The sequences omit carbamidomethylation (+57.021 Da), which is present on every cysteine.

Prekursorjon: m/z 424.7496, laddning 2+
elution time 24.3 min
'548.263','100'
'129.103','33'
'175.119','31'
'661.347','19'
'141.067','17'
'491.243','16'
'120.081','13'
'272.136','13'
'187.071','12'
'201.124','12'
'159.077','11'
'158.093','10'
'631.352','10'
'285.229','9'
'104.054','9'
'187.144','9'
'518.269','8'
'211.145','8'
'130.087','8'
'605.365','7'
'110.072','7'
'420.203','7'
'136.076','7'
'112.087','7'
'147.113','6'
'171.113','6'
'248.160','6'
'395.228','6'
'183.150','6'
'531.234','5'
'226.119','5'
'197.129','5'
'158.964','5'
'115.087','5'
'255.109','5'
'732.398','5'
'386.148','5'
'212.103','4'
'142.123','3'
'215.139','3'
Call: KDPLFTK 90%
Modifications: none | Molecular formula: C40H65N9O11 | Monoisotopic mass: 847.4804 Da | Intensity explained: 18% | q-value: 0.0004 | Precursor neutral mass: 847.485 Da | Order not fixed by the main ion series: K1-D2, P3-L4
Marked peaks:
'548.263','100' ?
'129.103','33' y1-H2O
'175.119','31' ?
'661.347','19' ?
'141.067','17' ?
'491.243','16' ?
'120.081','13' F immonium
'272.136','13' ?
'187.071','12' ?
'201.124','12' ?
'159.077','11' ?
'158.093','10' ?
'631.352','10' ?
'285.229','9' ?
'104.054','9' ?
'187.144','9' ?
'518.269','8' ?
'211.145','8' ?
'130.087','8' y1-NH3
'605.365','7' y5
'110.072','7' ?
'420.203','7' ?
'136.076','7' ?
'112.087','7' ?
'147.113','6' y1
'171.113','6' ?
'248.160','6' y2
'395.228','6' y3
'183.150','6' ?
'531.234','5' ?
'226.119','5' b2-H2O
'197.129','5' ?
'158.964','5' ?
'115.087','5' ?
'255.109','5' ?
'732.398','5' ?
'386.148','5' ?
'212.103','4' ?
'142.123','3' ?
'215.139','3' ?
Probable second peptide in the scan: ADIGAMNR (2+), giving 175.119 is y1, 187.071 is b2, 420.203 is y3, 491.243 is y4, 548.263 is y5, 661.347 is y6

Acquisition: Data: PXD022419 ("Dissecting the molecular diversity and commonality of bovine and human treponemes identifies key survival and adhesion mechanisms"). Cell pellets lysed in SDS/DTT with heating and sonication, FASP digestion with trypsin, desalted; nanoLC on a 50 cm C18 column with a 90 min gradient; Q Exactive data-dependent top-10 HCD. Experimental condition: material: cell pellet. Proteins were digested with trypsin. MS/MS acquired on Q Exactive.